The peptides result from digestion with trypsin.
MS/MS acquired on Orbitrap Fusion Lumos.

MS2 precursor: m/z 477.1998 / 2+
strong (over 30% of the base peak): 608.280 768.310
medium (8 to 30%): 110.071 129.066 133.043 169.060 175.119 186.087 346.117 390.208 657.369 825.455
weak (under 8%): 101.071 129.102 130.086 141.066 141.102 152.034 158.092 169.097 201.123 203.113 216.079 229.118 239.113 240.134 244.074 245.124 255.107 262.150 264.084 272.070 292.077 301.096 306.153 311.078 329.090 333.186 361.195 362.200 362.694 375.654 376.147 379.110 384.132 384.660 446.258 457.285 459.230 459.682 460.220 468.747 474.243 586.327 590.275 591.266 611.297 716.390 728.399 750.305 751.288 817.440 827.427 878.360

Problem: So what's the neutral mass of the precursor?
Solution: Take the m/z, subtract 1.00728, multiply what remains by 2, and you get 952.385 Da.

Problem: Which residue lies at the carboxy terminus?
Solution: R, arginine.

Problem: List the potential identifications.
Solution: GQC[+57.0215]MSGASR (prob. 0.99)

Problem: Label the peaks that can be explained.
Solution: 175.119: y1, 262.150: y2, 333.186: y3, 390.208: y4, 608.280: y6, 768.310: y7, 384.660: y7^2, 186.087: b2, 346.117: b3, 245.124: y2-NH3, 459.230: y5-H2O, 590.275: y6-H2O, 750.305: y7-H2O, 751.288: y7-NH3, 375.654: y7-H2O^2, 376.147: y7-NH3^2, 878.360: y8-H2O, 169.060: b2-NH3, 329.090: b3-NH3, 158.092: a2, 264.084: int. C[+57.0215]M-CO, 292.077: int. C[+57.0215]M, 379.110: int. C[+57.0215]MS, 101.071: imm Q, 133.043: imm C(cam)
Likely co-fragmented peptide: GAPAAEPGKR (2+, m/z 477.26): 129.066: b2, 457.285: y4, 586.327: y5, 657.369: y6, 728.399: y7, 825.455: y8